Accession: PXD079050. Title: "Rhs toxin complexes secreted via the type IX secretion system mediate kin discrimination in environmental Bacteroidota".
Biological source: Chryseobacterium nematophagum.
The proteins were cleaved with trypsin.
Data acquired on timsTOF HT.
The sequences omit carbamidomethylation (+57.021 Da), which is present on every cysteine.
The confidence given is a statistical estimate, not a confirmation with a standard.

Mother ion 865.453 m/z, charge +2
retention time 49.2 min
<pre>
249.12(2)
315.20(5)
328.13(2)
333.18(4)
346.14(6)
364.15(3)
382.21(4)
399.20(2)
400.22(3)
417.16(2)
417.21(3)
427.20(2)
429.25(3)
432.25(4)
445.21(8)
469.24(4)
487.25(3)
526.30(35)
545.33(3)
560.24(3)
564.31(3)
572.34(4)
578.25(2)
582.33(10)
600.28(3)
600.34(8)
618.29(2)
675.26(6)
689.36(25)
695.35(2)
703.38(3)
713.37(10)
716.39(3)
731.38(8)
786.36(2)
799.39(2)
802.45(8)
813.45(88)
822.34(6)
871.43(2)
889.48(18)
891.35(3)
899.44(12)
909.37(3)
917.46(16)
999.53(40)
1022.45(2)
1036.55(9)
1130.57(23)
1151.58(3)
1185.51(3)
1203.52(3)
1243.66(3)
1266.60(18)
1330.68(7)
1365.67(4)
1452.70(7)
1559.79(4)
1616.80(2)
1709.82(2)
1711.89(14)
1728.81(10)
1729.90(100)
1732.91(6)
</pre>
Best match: LGTGASLMWPGNIVQ[+0.9840]GK, 0.98
Mods: deamidation on Q15 | Formula: C77H124N20O23S | Monoisotopic mass: 1728.8869 Da | Matched intensity: 59% | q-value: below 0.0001 | Precursor neutral mass: 1728.891 Da | Residues the ladder does not order: T3-A5, G11-N12, Q15-K17
Peak labels:
- 333.18: y3
- 382.21: b5-H2O
- 400.22: b5
- 432.25: y4
- 469.24: b6-H2O
- 487.25: b6
- 545.33: y5
- 572.34: a7
- 582.33: b7-H2O
- 600.34: b7
- 703.38: a8
- 713.37: b8-H2O
- 716.39: y7
- 731.38: b8
- 813.45: y8
- 899.44: b9-H2O
- 917.46: b9
- 999.53: y9
- 1130.57: y10
- 1243.66: y11
- 1330.68: y12
- 1559.79: y15
- 1616.80: y16
- 1729.90: prec